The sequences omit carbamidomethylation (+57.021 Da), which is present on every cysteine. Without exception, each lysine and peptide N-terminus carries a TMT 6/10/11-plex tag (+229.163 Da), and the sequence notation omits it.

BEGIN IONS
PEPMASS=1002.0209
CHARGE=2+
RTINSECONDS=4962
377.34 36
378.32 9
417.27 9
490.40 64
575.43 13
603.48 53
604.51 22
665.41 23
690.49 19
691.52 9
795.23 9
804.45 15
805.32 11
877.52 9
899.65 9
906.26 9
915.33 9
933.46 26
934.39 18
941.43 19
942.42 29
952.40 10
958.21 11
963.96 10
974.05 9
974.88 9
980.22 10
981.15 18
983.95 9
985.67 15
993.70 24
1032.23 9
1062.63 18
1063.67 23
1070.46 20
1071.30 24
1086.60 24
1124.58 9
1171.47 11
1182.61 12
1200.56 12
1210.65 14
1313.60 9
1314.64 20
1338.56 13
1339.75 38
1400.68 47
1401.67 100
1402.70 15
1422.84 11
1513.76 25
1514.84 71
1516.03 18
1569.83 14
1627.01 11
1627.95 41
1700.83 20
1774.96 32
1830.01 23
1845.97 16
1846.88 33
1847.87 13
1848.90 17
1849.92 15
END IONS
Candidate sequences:
  FLISNEEFETFLER: 0.99
Formula: C90[13C]4H140N19[15N]O28 | Theoretical neutral mass: 2002.0250 Da | Precursor error: +1.1 ppm | Explained intensity: 36% | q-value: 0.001 | Protein: S-adenosylmethionine-dependent nucleotide dehydratase RSAD2 (Rsad2, Q8CBB9) | Organism: Mus musculus | Measured neutral mass: 2002.027 Da
Matched peaks:
b2+ 490.40
b3+ 603.48
y11+ 1400.68
b1+ 377.34
b6+ 933.46
y12+ 1513.76
y5+ 665.41
b3+ isotope 604.51
y8+ 1070.46
b4+ 690.49
y7+ 941.43
b7+ 1062.63
b6+ isotope 934.39
b5+ 804.45
b11-NH3+ 1569.83
a3+ 575.43
y9-NH3+ 1182.61
b4+ isotope 691.52
b1+ isotope 378.32
y10+ 1313.60
y3+ 417.27

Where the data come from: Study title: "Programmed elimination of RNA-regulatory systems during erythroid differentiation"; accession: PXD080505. The study covers Homo sapiens and Mus musculus. Recorded for this sample: material: sorted blood reticulocytes; method: TMT multiplexed, SPS-MS3 with FAIMS; fraction: BPRP fraction 09. Peptides were produced with trypsin as the protease. Frag. method: CID. The fragment scans are low resolution (about ±0.5 m/z).